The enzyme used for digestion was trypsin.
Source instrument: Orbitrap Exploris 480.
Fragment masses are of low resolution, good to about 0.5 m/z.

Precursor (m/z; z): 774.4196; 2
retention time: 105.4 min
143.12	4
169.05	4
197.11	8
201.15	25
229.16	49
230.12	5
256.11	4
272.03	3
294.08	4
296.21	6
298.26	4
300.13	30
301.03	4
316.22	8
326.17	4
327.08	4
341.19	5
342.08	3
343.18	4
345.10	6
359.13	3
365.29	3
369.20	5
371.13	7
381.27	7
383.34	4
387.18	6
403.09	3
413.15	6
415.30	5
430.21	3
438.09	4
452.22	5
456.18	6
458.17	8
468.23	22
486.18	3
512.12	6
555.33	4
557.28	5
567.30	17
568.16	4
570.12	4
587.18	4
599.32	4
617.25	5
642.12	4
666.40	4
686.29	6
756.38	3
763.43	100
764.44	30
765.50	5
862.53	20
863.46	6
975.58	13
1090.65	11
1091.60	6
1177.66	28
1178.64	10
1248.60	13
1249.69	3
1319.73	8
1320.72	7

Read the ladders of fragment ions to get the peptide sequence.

The precursor, m/z 774.4196 with charge state 2+, has neutral mass 1546.825 Da.

y series, C-terminal residue first, counted from water plus a proton (19.018):
y2 294.08: +275.06 = a gap consistent with C(+57.02) + D, or F + K/Q, or K/Q + M(+15.99)
y3 381.27: +87.19 = S
y4 468.23: +86.96 = S
y5 567.30: +99.07 = V
y6 666.40: +99.10 = V
y7 763.43: +97.03 = P
y8 862.53: +99.10 = V
y9 975.58: +113.05 = L/I
y10 1090.65: +115.07 = D
y11 1177.66: +87.01 = S
y12 1248.60: +70.94 = A
y13 1319.73: +71.13 = A
Difference between MH+ and the last y ion: 228.10 = a gap consistent with D + L/I, or E + V, or M + P, or N + N

From a start of one proton (1.007), the b ions read from the N-terminal end:
b2 229.16: +228.15 = a gap consistent with D + L/I, or E + V, or M + P, or N + N
b3 300.13: +70.97 = A
b4 371.13: +71.00 = A
b5 458.17: +87.04 = S
b7 686.29: +228.12 = a gap consistent with D + L/I, or E + V, or M + P, or N + N

That gives [gap 228.15]AASDLVPVVSS[gap 275.06]; these steps do not settle the rest. Leu and Ile weigh the same, so both are written L.

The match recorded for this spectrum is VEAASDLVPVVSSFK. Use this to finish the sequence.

The gap of 228.15 is VE, calculated 228.111.
The gap of 275.06 is FK, calculated 275.163.
Calculated mass 1546.824 Da; observed 1546.825 Da.

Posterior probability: 99%
Marked peaks: 201.15 a2 | 229.16 b2 | 294.08 y2 | 300.13 b3 | 343.18 a4 | 371.13 b4 | 381.27 y3 | 430.21 a5 | 458.17 b5 | 468.23 y4 | 555.33 b6-H2O | 567.30 y5 | 568.16 y5 isotope | 666.40 y6 | 686.29 b7 | 763.43 y7 | 764.44 y7 isotope | 862.53 y8 | 863.46 y8 isotope | 975.58 y9 | 1090.65 y10 | 1091.60 y10 isotope | 1177.66 y11 | 1178.64 y11 isotope | 1248.60 y12 | 1249.69 y12 isotope | 1319.73 y13 | 1320.72 y13 isotope